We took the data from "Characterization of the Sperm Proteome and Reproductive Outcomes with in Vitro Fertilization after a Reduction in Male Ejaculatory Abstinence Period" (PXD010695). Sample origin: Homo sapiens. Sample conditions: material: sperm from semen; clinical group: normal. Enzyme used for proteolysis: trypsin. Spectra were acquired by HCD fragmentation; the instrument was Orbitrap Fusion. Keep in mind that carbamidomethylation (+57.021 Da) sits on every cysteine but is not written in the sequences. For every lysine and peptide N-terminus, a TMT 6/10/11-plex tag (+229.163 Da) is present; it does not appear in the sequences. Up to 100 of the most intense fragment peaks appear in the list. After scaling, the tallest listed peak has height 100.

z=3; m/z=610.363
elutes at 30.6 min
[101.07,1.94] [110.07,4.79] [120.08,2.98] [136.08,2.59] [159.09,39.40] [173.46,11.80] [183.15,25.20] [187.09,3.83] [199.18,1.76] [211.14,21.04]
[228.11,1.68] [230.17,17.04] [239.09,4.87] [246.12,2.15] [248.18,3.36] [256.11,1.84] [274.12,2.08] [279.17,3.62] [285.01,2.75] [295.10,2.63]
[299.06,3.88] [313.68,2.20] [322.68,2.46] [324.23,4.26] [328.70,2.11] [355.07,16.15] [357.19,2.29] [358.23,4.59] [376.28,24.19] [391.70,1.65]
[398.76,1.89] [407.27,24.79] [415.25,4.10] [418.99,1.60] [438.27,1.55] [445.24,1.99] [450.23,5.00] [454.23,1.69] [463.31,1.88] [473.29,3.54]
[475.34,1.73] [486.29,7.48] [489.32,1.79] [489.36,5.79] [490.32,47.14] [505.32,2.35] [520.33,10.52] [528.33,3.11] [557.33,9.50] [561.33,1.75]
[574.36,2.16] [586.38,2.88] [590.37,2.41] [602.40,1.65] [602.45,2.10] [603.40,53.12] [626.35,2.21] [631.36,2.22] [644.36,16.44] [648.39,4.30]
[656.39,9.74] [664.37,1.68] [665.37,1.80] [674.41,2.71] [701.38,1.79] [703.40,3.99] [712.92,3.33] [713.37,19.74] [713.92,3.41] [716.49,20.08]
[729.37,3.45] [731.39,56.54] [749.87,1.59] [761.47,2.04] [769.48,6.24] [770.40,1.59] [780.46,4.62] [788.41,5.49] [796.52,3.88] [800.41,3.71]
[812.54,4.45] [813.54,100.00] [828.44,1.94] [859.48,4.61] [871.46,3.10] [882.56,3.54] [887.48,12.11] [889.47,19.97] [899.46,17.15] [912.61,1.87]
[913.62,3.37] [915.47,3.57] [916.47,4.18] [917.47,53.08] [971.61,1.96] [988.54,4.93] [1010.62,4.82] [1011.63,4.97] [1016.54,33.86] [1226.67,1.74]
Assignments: 101.07 = imm. Q; 159.09 = imm. W; 183.15 = int. PL-CO; 211.14 = int. PL; 230.17 = tag ion; 246.12 = int. SW-CO; 256.11 = int. SW-H2O; 274.12 = int. SW; 324.23 = int. PLL; 358.23 = b1; 376.28 = y1; 398.76 = y5-NH3++; 407.27 = y5++; 438.27 = int. PLLN; 473.29 = y2-NH3; 486.29 = b2; 490.32 = y2; 557.33 = b3; 586.38 = y3-NH3; 603.40 = y3; 626.35 = b4-H2O; 644.36 = b4; 703.40 = a5; 713.37 = b5-H2O; 716.49 = y4; 731.39 = b5; 796.52 = y5-NH3; 813.54 = y5; 889.47 = a6; 899.46 = b6-H2O; 912.61 = y6; 917.47 = b6; 988.54 = a7; 1016.54 = b7; 1226.67 = b9
Putative peptide: QQASSWVPLLNK
Match confidence: very high
Other possibilities: none
Monoisotopic mass: 1828.0613 Da
Explained intensity: 73%
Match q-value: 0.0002
Protein: Secreted frizzled-related protein 1 (SFRP1, Q8N474)
Position in protein: 92-103
Taxon: Homo sapiens
Measured neutral mass: 1828.067 Da